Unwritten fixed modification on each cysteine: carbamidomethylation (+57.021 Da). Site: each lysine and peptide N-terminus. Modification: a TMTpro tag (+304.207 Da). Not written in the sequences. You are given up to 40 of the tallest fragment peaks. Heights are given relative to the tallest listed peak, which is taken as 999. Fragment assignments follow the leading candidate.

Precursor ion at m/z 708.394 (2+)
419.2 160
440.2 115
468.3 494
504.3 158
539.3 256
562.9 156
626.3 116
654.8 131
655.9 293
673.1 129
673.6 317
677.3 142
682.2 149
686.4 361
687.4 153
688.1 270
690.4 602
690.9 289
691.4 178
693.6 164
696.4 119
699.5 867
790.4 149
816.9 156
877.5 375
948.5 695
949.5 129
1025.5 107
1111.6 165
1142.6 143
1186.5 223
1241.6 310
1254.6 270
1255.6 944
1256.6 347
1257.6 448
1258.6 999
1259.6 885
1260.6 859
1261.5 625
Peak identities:
- a1, 440.2
- b1, 468.3
- b2, 539.3
- b3, 626.3
- p-18^2, 699.5
- y8, 790.4
- y9, 877.5
- y10, 948.5
- y10 isotope, 949.5
- b8-18, 1025.5
- b9, 1142.6
- b10, 1241.6
Ranking:
#1 YASGTASTVVR	99%
Calculated monoisotopic mass: 1414.7741 Da
Bond coverage: 5 of 10
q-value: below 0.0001
Protein match: Nucleoside triphosphate pyrophosphatase (KY5_5059c, A0A291QEY5)
Position in protein: 122-132

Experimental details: Taxonomy: Streptomyces formicae. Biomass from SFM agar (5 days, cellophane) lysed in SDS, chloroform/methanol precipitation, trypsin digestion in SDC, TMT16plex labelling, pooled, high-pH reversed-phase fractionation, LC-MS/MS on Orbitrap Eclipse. Sample details: material: whole-cell biomass; medium: SFM agar; time: 5 days growth. The protease here was trypsin. Acquisition details: instrument Orbitrap Eclipse, fragmentation CID. Fragment m/z values are accurate only to about 0.5.